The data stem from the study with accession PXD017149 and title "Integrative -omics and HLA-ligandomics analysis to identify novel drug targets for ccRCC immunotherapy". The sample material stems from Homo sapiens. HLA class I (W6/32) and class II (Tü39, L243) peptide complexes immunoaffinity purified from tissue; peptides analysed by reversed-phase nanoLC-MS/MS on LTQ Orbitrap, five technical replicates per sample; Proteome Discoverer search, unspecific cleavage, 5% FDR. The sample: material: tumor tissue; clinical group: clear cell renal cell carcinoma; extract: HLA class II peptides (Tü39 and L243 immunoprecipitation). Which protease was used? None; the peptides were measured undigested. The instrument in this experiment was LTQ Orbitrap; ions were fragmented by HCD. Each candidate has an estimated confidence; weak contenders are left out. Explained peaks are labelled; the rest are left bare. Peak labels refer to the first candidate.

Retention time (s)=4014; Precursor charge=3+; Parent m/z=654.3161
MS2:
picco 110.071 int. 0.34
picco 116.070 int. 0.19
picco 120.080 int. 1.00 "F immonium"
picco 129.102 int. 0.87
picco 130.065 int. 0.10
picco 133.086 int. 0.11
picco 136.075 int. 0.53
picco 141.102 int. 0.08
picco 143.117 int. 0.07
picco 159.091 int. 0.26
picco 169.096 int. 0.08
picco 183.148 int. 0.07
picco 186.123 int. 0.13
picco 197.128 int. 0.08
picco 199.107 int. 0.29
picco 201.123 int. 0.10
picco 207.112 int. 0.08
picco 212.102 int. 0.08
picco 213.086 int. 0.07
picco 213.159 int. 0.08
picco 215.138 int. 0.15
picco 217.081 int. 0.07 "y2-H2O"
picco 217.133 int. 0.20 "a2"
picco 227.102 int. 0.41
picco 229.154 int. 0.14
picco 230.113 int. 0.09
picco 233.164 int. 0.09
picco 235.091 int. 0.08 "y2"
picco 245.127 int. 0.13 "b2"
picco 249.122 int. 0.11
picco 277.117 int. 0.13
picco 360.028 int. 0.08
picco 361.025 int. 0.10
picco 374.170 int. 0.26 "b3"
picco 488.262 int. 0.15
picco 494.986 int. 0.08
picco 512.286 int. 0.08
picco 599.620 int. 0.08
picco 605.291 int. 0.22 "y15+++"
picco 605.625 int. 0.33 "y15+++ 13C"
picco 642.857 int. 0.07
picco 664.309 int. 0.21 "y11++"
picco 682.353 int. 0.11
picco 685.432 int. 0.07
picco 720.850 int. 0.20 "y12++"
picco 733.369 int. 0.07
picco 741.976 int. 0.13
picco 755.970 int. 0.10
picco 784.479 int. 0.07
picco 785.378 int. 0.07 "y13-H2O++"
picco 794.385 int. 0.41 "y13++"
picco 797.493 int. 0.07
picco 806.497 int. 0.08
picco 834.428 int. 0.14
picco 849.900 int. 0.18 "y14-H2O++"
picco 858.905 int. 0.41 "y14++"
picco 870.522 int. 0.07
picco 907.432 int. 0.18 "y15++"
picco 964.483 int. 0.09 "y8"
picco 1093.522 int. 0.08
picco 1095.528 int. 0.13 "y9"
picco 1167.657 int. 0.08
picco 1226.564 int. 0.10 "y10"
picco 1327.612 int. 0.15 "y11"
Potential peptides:
* FPEFLTMMARKMKDTD	high
Formula: C86H137N21O25S3 | Monoisotopic mass: 1959.9257 Da | Bonds covered: 9 of 15 | Protein: Calmodulin-1 (CALM1, P0DP23) | Position in protein: 66-81 | Residues the ladder does not order: A9-D14, T15-D16